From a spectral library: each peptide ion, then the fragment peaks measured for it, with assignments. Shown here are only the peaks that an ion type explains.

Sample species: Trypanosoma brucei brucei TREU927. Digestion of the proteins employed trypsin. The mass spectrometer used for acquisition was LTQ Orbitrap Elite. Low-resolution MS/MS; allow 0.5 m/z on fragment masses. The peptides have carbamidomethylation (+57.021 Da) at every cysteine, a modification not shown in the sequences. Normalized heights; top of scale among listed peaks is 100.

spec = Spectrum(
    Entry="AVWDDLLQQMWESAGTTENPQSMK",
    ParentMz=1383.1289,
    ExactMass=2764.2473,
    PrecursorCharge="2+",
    peaks=[(590.59,45,"y5"),(626.19,18,"y12++"),(704.41,57,"y6"),(813.59,20,"b7"),(833.41,43,"y7"),(934.51,49,"y8"),(935.51,19,"y8 iso1"),(1069.67,19,"b9"),(1092.51,100,"y10"),(1145.55,22,"y11-H2O"),(1163.64,46,"y11"),(1200.63,42,"b10"),(1250.77,43,"y12"),(1386.85,35,"b11"),(1497.93,28,"b12-H2O"),(1515.85,44,"b12"),(1565.94,62,"y14"),(1602.90,24,"b13"),(1696.81,75,"y15"),(1697.72,31,"y15 iso1"),(1730.83,34,"b15"),(1831.86,30,"b16"),(1832.77,41,"b16 iso1"),(1953.10,51,"y17")]
)
Chance of being right: 0.99

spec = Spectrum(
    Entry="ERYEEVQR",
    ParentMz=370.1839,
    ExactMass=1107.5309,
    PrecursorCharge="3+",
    peaks=[(175.11,7,"y1"),(201.56,19,"y3++"),(266.44,11,"y4++"),(280.58,17,"b4-H2O++"),(289.73,4,"b4++"),(303.13,100,"y2"),(345.26,49,"b5-H2O++"),(354.27,18,"b5++"),(394.79,45,"b6-H2O++"),(402.28,35,"y3"),(403.35,13,"y3 iso1"),(412.26,4,"y6++"),(531.35,5,"y4"),(560.37,12,"b4-H2O"),(561.32,4,"b4-H2O iso1"),(689.35,16,"b5-H2O"),(690.26,4,"b5-H2O iso1"),(707.44,7,"b5"),(708.39,4,"b5 iso1")]
)
Chance of being right: 0.99

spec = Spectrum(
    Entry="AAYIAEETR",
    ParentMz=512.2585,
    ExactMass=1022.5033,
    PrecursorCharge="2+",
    peaks=[(175.11,9,"y1"),(276.13,13,"y2"),(306.07,43,"b3"),(405.27,9,"y3"),(419.26,39,"b4"),(420.23,4,"b4 iso1"),(441.32,90,"y7++"),(503.39,45,"parent-H2O++"),(534.26,55,"y4"),(535.21,8,"y4 iso1"),(605.27,100,"y5"),(606.27,23,"y5 iso1"),(619.40,7,"b6"),(718.37,37,"y6"),(719.43,5,"y6 iso1"),(748.41,4,"b7"),(849.33,3,"b8"),(881.43,9,"y7"),(882.51,4,"y7 iso1")]
)
Chance of being right: 0.99

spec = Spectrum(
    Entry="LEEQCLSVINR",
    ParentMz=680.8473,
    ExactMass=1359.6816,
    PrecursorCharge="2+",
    peaks=[(243.11,14,"b2"),(272.15,7,"y2-NH3"),(289.15,31,"y2"),(372.17,9,"b3"),(385.22,7,"y3-NH3"),(402.29,57,"y3"),(500.30,12,"b4"),(501.38,40,"y4"),(559.78,26,"y9++"),(588.42,100,"y5"),(589.47,9,"y5 iso1"),(642.36,8,"b5-H2O"),(660.47,29,"b5"),(671.59,73,"parent-H2O++"),(701.60,41,"y6"),(702.46,6,"y6 iso1"),(755.36,6,"b6-H2O"),(773.35,19,"b6"),(842.43,8,"b7-H2O"),(860.54,8,"b7"),(861.58,47,"y7"),(862.56,6,"y7 iso1"),(941.48,9,"b8-H2O"),(959.56,12,"b8"),(989.59,20,"y8"),(1054.65,5,"b9-H2O"),(1072.69,10,"b9"),(1073.59,7,"b9 iso1"),(1118.79,29,"y9"),(1119.80,9,"y9 iso1"),(1186.70,6,"b10")]
)
Chance of being right: 0.99

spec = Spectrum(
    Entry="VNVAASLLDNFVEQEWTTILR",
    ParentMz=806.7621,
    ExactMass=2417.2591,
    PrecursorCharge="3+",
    peaks=[(288.19,14,"y2"),(313.14,13,"b3"),(401.35,11,"y3"),(455.46,18,"b5"),(502.32,94,"y4"),(603.57,13,"y5"),(751.34,46,"b14++"),(768.62,15,"b8 or y12++"),(789.63,100,"y6"),(790.52,17,"y6 iso1"),(939.26,14,"y15++"),(1175.73,16,"y9"),(1176.83,11,"y9 iso1")]
)
Chance of being right: 0.99

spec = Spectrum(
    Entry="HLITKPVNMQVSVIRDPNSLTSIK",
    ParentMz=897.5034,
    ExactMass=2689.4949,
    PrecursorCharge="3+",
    peaks=[(251.22,2,"b2"),(346.20,15,"b3-H2O or b6++"),(364.28,3,"b3"),(448.28,3,"y4"),(465.31,3,"b4"),(593.35,7,"b5"),(814.33,8,"y22+++"),(852.09,18,"y23+++"),(859.57,26,"y8"),(860.48,6,"y8 iso1"),(916.84,12,"b16++"),(951.77,4,"y17++"),(1049.80,100,"y19++"),(1113.88,18,"y20++"),(1122.41,2,"b20++"),(1164.42,65,"y21++"),(1216.44,5,"b22++"),(1220.97,83,"y22++"),(1277.40,5,"y23++")]
)
Chance of being right: 0.99